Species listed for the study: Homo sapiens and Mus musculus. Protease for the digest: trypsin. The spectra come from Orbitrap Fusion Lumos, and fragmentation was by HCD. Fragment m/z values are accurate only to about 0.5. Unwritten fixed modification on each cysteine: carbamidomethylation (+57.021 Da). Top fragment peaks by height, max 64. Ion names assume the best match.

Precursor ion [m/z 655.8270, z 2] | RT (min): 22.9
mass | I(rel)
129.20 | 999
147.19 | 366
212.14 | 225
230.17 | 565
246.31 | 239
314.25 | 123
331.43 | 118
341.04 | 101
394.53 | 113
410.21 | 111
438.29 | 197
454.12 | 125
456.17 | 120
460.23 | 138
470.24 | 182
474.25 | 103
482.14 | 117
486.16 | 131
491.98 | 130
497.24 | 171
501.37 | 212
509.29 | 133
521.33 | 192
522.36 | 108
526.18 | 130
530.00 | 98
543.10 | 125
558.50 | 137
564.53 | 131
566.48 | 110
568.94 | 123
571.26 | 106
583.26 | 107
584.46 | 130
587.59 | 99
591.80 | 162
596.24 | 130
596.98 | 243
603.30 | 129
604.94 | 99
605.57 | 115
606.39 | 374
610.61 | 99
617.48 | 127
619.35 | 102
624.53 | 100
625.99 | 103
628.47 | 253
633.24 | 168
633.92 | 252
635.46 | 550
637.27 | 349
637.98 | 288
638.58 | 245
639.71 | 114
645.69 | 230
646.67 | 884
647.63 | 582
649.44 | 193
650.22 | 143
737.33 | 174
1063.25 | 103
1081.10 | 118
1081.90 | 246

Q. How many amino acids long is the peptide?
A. Peptide length = 12 residues.

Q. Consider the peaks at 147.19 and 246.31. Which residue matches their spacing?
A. The distance between the peaks is 99.12, which fits the residue mass of valine (V), 99.07.

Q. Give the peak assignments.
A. 129.20 y1-H2O, 147.19 y1, 212.14 b2-H2O, 230.17 b2, 246.31 y2, 314.25 b3-NH3, 331.43 b3 or b6²⁺, 460.23 b4, 521.33 y5, 605.57 y11²⁺, 646.67 parent-H2O²⁺, 737.33 y7

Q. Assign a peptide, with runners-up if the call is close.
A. TKTENSESTSVK - 99%

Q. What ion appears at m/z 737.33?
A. Ion y7 is the peak at m/z 737.33: the last 7 residues (SESTSVK), charge 1+.

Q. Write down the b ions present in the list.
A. b2 and b4.

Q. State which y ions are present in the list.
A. y1, y2, y5, y7 and y11.